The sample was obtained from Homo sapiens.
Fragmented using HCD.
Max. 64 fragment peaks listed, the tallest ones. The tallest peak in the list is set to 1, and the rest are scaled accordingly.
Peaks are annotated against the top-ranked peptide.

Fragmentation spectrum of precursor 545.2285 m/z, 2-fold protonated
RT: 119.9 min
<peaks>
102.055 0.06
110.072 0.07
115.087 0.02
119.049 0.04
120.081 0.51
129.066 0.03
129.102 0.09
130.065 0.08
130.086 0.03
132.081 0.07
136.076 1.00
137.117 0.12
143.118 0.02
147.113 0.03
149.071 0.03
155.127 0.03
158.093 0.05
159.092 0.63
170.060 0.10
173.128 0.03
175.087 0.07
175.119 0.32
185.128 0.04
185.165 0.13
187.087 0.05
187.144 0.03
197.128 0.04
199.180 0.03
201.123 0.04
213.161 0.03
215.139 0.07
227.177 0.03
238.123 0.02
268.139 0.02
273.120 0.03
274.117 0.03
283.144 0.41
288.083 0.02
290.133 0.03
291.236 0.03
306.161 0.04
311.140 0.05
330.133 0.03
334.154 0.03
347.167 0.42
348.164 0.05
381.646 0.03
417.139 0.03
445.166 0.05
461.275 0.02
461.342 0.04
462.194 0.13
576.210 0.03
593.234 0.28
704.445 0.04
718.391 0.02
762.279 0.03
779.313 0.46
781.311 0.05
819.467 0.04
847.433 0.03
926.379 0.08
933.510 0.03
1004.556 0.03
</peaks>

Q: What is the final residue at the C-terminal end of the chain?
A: It is arginine (R).

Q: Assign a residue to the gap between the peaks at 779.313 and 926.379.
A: They sit 147.066 apart, and that matches phenylalanine (F) (residue mass 147.068).

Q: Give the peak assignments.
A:
y1	175.12
y3	347.17
y4	462.19
y5	593.23
y6	779.31
y7	926.38
b2	311.14
y1-NH3	158.09
y2-NH3	273.12
y4-NH3	445.17
y5-NH3	576.21
y6-NH3	762.28
y6-NH3^2	381.65
a2	283.14
internal N[+0.9840]GD	288.08
internal FW-CO	306.16
internal FW	334.15
immonium F	120.08
immonium Y	136.08
immonium W	159.09

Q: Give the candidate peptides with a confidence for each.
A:
1. YFWMN[+0.9840]GDR - high, 99%

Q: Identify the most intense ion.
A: The peak at m/z 136.076 is assigned to immonium Y, which represents the immonium ion of tyrosine.